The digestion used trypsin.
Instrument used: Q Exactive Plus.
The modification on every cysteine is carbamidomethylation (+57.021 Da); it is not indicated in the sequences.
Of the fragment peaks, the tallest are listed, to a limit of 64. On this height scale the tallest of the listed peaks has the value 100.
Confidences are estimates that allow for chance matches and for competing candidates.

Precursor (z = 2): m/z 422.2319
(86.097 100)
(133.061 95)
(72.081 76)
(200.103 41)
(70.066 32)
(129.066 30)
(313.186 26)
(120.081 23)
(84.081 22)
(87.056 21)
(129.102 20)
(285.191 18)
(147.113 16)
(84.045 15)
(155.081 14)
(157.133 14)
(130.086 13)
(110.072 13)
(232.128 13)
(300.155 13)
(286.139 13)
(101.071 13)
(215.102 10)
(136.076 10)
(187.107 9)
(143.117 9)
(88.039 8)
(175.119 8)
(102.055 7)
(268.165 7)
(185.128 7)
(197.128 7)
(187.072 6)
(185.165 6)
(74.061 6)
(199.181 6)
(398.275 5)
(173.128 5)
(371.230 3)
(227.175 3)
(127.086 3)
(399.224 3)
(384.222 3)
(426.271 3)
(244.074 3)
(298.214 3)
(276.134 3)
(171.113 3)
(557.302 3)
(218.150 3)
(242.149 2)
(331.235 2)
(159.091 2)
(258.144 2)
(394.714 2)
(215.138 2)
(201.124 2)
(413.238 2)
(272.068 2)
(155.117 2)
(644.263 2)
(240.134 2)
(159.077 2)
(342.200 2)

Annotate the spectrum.
133.061 = y1 +N; 232.128 = y2 +V; 129.066 = b2 +GA; 200.103 = b3 +A; 313.186 = b4 +L; 426.271 = b5 +I; 215.102 = y2-NH3; 101.071 = a2; 285.191 = a4; 398.275 = a5; 157.133 = internal AL-CO; 159.077 = internal AD-CO; 185.128 = internal AL; 187.072 = internal AD; 199.181 = internal LI-CO; 227.175 = internal LI; 286.139 = internal ADV; 298.214 = internal ALI; 300.155 = internal IAD; 399.224 = internal IADV; 413.238 = internal LIAD; 72.081 = imm V; 86.097 = imm L/I; 87.056 = imm N; 88.039 = imm D

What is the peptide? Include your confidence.
GAALIADVN
Confidence: almost certain, 99%
Runners-up: nothing close

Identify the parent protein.
Hexokinase (HXK, Q969A8), residues 460 to 468.

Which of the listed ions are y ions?
y1 and y2.

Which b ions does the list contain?
b2, b3, b4 and b5.

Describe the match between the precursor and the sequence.
Error -0.6 ppm vs. calculated m/z 422.2322.